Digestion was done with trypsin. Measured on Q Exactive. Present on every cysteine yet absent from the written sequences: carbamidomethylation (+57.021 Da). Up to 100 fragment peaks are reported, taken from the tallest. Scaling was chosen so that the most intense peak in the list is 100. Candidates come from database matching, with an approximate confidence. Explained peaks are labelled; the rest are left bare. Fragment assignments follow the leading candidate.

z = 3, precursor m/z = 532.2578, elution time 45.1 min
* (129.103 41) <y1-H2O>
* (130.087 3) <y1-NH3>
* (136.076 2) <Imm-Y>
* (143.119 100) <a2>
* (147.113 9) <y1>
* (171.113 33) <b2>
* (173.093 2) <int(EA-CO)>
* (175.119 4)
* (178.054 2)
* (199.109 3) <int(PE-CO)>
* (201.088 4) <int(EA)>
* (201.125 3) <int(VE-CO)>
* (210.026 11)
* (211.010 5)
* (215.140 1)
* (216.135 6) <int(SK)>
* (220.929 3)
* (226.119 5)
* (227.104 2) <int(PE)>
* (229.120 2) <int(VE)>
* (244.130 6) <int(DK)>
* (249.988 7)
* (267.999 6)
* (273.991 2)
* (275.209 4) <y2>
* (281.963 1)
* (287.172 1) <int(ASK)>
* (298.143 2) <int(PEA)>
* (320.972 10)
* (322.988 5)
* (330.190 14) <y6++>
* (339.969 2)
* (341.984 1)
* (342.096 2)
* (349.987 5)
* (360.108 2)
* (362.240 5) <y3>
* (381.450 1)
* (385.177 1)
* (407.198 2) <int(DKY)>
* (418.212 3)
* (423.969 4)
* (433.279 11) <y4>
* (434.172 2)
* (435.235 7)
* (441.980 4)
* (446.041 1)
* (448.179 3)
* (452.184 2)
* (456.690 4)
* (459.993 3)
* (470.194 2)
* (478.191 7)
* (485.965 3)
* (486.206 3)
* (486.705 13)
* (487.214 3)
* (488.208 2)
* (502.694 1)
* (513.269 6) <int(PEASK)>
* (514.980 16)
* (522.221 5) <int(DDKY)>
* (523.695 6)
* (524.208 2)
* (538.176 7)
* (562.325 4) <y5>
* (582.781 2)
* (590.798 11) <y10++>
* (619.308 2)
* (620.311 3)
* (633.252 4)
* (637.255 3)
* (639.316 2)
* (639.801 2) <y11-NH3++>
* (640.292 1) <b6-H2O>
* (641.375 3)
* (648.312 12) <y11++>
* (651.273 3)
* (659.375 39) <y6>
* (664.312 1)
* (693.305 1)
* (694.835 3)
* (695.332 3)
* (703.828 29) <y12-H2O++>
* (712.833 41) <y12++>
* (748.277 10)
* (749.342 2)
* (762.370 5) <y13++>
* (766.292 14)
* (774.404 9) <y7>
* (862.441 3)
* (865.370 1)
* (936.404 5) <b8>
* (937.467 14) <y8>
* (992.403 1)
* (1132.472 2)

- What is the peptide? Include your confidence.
  AVEDDKYDPEASKK
Posterior probability: 99%

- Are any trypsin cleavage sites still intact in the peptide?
  2 in total, after K6 and K13.

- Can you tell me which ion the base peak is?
  The signal at m/z 143.119 is annotated a2: the first 2 residues (AV), charge 1+, minus CO.

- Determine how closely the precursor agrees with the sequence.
  By calculation the m/z is 532.2580, which means an error of -0.4 ppm.